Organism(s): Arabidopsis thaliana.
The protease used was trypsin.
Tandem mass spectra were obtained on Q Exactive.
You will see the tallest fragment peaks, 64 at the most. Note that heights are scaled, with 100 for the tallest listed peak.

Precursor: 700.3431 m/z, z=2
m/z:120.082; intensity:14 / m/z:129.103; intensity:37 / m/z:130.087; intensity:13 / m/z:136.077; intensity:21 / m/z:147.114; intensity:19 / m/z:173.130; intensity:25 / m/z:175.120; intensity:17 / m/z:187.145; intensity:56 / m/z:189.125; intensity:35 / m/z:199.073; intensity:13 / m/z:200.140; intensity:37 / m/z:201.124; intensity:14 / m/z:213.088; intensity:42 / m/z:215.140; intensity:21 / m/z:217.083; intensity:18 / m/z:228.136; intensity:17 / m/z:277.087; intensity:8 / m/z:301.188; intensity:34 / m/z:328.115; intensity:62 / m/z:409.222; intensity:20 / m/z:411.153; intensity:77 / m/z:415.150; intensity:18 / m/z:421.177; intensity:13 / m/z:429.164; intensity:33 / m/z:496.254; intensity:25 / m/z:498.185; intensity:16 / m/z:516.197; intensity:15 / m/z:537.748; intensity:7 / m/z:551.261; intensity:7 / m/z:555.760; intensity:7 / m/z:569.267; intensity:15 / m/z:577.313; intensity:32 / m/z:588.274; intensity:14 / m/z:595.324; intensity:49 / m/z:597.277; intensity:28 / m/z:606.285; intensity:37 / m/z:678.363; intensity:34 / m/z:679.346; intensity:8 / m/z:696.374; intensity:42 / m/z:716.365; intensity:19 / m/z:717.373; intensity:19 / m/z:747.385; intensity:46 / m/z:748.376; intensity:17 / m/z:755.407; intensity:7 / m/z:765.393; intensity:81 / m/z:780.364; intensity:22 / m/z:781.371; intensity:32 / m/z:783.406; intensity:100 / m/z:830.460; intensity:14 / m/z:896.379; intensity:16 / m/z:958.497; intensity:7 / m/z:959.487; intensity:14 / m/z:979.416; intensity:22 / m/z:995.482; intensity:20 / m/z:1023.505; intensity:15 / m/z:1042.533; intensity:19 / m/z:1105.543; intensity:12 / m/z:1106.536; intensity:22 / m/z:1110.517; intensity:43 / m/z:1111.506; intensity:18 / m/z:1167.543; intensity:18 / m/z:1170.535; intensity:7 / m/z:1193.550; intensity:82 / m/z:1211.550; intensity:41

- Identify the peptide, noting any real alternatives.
  * TIGHSVTSPDDTVA, 0.99

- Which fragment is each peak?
  173.13 is int VT-CO, 187.15 is a2, 189.13 is y2, 199.07 is int DT-H2O, 201.12 is int VT, 213.09 is int PD, 215.14 is b2, 217.08 is int DT, 328.12 is int PDD, 409.22 is b4, 415.15 is int SPDD, 429.16 is int PDDT, 496.25 is b5, 555.76 is b11++, 577.31 is b6-H2O, 595.32 is b6, 597.28 is b12-H2O++, 606.29 is b12++, 678.36 is b7-H2O, 696.37 is b7, 755.41 is a8, 765.39 is b8-H2O, 783.41 is b8, 995.48 is b10, 1110.52 is b11, 1167.54 is y12-H2O, 1193.55 is b12-H2O, 1211.55 is b12

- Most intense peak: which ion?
  m/z 783.406 is assigned as b8, that is, the first 8 residues (TIGHSVTS), charge 1+.

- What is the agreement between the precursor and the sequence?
  Theory gives m/z 700.3386; the error is then +6.4 ppm.

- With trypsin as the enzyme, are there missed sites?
  Missed cleavages: none.